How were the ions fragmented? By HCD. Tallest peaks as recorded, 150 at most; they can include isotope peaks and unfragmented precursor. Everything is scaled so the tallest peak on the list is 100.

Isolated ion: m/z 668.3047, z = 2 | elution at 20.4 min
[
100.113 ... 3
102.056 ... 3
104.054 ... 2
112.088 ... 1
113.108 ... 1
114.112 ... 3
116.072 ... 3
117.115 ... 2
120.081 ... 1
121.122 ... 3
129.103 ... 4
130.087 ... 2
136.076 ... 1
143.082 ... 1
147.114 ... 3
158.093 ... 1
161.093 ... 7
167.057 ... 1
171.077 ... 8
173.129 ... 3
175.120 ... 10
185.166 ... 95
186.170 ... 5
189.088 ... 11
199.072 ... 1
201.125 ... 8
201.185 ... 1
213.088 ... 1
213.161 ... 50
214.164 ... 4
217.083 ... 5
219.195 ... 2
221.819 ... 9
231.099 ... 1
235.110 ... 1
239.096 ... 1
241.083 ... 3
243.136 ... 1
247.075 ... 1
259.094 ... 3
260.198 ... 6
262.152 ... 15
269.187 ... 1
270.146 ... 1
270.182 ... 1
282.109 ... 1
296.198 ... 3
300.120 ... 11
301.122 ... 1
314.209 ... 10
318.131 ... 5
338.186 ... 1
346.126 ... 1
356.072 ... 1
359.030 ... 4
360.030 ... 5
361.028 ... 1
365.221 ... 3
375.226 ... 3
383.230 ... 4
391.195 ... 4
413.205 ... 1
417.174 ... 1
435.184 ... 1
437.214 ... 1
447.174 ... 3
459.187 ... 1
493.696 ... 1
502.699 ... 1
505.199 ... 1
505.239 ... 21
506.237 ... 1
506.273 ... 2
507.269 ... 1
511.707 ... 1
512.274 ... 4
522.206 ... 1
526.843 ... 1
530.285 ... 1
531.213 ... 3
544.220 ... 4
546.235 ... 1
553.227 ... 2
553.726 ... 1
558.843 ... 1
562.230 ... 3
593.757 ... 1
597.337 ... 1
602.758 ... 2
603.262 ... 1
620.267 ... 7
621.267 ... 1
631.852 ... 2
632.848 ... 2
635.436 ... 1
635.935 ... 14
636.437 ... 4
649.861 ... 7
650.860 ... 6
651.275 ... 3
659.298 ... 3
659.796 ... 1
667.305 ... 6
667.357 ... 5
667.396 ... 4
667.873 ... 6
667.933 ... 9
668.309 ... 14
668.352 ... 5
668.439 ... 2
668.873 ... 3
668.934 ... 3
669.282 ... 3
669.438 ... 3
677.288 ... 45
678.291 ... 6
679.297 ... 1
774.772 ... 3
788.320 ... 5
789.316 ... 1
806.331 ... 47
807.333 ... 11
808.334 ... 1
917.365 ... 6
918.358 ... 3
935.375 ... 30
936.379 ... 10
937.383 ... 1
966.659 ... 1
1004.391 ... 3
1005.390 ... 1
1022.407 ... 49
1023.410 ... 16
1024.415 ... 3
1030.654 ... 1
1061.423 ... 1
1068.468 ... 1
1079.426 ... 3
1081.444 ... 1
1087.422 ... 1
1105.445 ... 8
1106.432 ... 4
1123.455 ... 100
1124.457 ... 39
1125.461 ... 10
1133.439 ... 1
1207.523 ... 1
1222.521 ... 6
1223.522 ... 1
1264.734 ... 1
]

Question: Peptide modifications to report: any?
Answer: No, none to report.

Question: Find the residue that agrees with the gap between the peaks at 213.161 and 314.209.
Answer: The gap comes to 101.048. The residue that fits is threonine (T), residue mass 101.048.

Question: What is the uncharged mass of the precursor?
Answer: Computed: 1334.595 Da. Method: (m/z − 1.00728) × 2.

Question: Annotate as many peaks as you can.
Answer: y1 (175.120), y2 (262.152), y3 (391.195), y4 (505.239), y5 (620.267), y6 (677.288), y7 (806.331), y8 (935.375), y9 (1022.407), y9(2+) (511.707), y10 (1123.455), y10(2+) (562.230), y11 (1222.521), b2 (213.161), b3 (314.209), b5 (530.285), y1-NH3 (158.093), y7-H2O (788.320), y8-H2O (917.365), y8-H2O(2+) (459.187), y9-H2O (1004.391), y9-H2O(2+) (502.699), y10-H2O (1105.445), y10-NH3 (1106.432), y10-H2O(2+) (553.227), y11-H2O(2+) (602.758), b3-H2O (296.198), b4-H2O (383.230), b5-H2O (512.274), a2 (185.166), precursor-H2O(2+) (659.298), precursor(2+) (668.309), int(TS-CO) (161.093), int(TS-H2O) (171.077), int(VT-CO) (173.129), int(TS) (189.088), int(SE-H2O) (199.072), int(VT) (201.125), int(SE) (217.083), int(EE-CO) (231.099), int(EE-H2O) (241.083), int(EE) (259.094), int(TSE-H2O) (300.120), int(TSE) (318.131), int(SEE) (346.126), int(TSEE) (447.174), imm E (102.056), imm R-NH3 (112.088), a2+i (186.170), b2+i (214.164), int(TSE-H2O)+i (301.122), y10-H2O(2+)+i (553.726), y11-H2O(2+)+i (603.262), y5+i (621.267), precursor-H2O(2+)+i (659.796), y6+i (678.291), y6+2i (679.297), y7+i (807.333), y7+2i (808.334), y8+i (936.379), y8+2i (937.383), y9-H2O+i (1005.390), y9+i (1023.410), y9+2i (1024.415), y10+i (1124.457), y10+2i (1125.461), y11+i (1223.522)

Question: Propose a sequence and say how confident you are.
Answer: LVTSEEGDNESR
P(correct): 99%
Could also be: none in contention

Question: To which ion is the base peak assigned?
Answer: Ion: y10. m/z: 1123.455. Corresponds to the last 10 residues (TSEEGDNESR), charge 1+.

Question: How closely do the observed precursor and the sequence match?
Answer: The deviation from the calculated m/z of 668.3048 is -0.1 ppm.